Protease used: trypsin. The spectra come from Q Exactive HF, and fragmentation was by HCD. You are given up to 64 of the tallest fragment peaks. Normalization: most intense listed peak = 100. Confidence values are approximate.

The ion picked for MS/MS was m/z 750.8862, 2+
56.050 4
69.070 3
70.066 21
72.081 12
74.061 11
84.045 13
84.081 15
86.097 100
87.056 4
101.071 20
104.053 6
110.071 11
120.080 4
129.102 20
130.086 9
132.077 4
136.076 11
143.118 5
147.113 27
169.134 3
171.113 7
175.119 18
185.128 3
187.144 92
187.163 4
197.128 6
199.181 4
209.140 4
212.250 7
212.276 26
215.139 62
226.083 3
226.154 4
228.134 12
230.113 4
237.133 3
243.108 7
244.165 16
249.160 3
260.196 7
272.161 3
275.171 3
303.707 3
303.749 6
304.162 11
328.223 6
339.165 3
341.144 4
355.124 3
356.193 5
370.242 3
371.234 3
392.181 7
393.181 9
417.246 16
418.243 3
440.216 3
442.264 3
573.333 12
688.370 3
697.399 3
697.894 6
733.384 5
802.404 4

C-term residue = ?
That is arginine (R).

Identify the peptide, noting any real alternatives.
TILNQENDGVIER
Confidence: 99%

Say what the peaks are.
72.081 imm V, 74.061 a1, 84.045 imm E-H2O, 86.097 imm L/I, 87.056 imm N, 101.071 imm Q, 175.119 y1, 187.144 a2, 197.128 b2-H2O, 215.139 b2, 228.134 internal LN, 243.108 internal NQ, 304.162 y2, 328.223 b3, 356.193 internal LNQ, 417.246 y3, 442.264 b4, 573.333 y5, 802.404 y7

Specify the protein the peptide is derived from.
16S rRNA (cytosine(967)-C(5))-methyltransferase (FTRO_0012820, A0A3F3GX29), residues 387 to 399.

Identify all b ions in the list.
b2, b3 and b4.

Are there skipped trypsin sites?
The peptide contains none.